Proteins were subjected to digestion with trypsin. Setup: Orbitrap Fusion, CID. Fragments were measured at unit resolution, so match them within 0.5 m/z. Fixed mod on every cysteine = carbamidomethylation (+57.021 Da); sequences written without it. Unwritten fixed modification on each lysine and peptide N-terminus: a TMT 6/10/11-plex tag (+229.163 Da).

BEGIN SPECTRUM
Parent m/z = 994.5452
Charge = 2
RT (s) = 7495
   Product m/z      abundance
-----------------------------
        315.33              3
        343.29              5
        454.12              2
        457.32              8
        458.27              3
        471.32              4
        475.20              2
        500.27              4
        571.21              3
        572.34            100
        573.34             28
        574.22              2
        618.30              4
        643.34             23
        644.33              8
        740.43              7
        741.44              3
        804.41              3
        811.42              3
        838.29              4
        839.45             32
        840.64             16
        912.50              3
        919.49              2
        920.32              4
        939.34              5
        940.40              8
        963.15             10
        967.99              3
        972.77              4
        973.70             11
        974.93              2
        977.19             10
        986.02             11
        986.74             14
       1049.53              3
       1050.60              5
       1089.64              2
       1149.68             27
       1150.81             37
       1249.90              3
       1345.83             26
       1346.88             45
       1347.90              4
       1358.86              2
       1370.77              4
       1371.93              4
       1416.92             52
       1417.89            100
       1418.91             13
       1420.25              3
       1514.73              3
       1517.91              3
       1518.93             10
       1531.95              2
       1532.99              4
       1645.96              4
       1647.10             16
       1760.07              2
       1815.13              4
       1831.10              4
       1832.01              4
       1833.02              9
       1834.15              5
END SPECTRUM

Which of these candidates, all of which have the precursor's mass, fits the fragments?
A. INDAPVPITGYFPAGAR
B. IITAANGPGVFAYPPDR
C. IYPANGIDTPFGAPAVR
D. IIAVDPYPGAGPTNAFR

INDAPVPITGYFPAGAR, listed as A.

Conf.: very strong, 99%
Matched peaks: y5+ at 471.32; y6+ at 618.30; y8+ at 838.29; y9+ at 939.34; y11+ at 1149.68; y13+ at 1345.83; y14+ at 1416.92; y15+ at 1531.95; y16+ at 1645.96; b1+ at 343.29; b2+ at 457.32; b3+ at 572.34; b4+ at 643.34; b5+ at 740.43; b6+ at 839.45; b8+ at 1049.53; b9+ at 1150.81; b11+ at 1370.77; b12+ at 1517.91; y5-NH3+ at 454.12; y15-NH3+ at 1514.73; b7-NH3+ at 919.49; a1+ at 315.33; a6+ at 811.42; b2+ isotope at 458.27; b3+ isotope at 573.34; b4+ isotope at 644.33; b5+ isotope at 741.44; b6+ isotope at 840.64